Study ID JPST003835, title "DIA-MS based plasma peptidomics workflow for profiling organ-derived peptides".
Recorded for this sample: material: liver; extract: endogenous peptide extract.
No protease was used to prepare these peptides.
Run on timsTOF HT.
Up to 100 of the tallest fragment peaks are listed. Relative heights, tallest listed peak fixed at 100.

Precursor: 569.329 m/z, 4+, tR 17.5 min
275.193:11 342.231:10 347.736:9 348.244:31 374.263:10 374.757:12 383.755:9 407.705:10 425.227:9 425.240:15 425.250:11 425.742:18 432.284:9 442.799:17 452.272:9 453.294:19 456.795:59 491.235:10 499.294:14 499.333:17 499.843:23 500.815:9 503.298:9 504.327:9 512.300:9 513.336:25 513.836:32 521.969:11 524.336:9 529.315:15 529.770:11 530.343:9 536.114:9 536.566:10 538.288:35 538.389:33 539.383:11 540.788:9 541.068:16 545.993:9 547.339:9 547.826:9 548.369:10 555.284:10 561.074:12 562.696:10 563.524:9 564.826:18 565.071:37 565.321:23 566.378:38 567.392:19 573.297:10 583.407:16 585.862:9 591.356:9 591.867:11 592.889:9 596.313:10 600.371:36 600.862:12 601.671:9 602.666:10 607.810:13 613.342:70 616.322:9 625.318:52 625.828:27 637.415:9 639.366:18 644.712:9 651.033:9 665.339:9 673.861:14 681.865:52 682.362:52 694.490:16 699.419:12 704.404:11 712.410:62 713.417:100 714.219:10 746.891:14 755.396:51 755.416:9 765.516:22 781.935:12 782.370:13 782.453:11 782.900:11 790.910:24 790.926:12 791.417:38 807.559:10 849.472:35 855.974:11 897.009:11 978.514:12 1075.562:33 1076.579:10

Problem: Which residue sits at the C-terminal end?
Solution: N (asparagine).

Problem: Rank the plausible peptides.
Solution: {"ARPKIKAFLSSPEHVNRPIN": "99%"}

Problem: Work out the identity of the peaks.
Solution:
347.736 → b6^2
425.240 → y7^2
453.294 → b4
456.795 → b8^2
499.294 → y4
504.327 → b9-H2O^2
513.336 → b9^2
513.836 → b9^2 M+1
529.770 → y9-NH3^2
538.288 → y9^2
548.369 → b5-H2O
564.826 → parent-H2O^4
565.071 → parent-NH3^4
565.321 → parent-NH3^4 M+1
566.378 → b5
573.297 → y10-NH3^2
591.356 → b11-H2O^2
596.313 → y5-NH3
600.371 → b11^2
613.342 → y5
616.322 → y11-H2O^2
625.318 → y11^2
644.712 → b17^3
681.865 → y12^2
682.362 → y12^2 M+1
704.404 → b13-H2O^2
712.410 → y6
713.417 → b13^2
746.891 → y13-NH3^2
755.396 → y13^2
765.516 → b7
781.935 → b14^2
790.910 → y14^2
791.417 → y14^2 M+1
849.472 → y7
978.514 → y8
1075.562 → y9